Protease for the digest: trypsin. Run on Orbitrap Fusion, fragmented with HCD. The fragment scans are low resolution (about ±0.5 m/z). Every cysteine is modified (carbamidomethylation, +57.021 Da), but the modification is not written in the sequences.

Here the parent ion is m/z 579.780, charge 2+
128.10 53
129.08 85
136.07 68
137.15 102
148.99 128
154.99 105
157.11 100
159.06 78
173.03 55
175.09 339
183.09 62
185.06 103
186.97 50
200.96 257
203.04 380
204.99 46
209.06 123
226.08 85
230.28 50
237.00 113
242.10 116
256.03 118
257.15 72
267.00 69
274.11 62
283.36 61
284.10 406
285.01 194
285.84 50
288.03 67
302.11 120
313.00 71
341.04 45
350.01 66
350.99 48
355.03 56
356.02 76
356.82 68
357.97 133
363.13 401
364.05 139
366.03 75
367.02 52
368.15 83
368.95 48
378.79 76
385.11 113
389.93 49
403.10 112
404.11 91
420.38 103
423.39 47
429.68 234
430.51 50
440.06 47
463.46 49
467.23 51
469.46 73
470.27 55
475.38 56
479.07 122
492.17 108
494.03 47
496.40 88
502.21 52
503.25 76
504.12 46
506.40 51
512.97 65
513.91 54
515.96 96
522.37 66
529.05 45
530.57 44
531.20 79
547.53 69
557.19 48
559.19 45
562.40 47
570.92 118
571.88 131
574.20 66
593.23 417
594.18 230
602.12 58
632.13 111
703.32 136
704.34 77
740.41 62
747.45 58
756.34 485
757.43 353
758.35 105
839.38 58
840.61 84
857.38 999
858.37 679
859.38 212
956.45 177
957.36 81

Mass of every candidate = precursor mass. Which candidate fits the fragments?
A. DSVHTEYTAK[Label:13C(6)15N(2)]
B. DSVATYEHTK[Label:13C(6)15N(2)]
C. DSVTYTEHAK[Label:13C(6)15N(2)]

It is C, DSVTYTEHAK[Label:13C(6)15N(2)].

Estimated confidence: high, 99%
Ion assignments: [(136.07, "imm(Y)"), (137.15, "y1-H2O"), (154.99, "y1"), (175.09, "a2"), (185.06, "b2-H2O"), (203.04, "b2"), (209.06, "y2-NH3"), (226.08, "y2"), (274.11, "a3"), (284.10, "b3-H2O"), (302.11, "b3"), (363.13, "y3"), (364.05, "y3 isotope"), (385.11, "b4-H2O"), (403.10, "b4"), (492.17, "y4"), (570.92, "prec-H2O 2+"), (593.23, "y5"), (756.34, "y6"), (839.38, "y7-H2O"), (857.38, "y7"), (858.37, "y7 isotope"), (956.45, "y8"), (957.36, "y8 isotope")]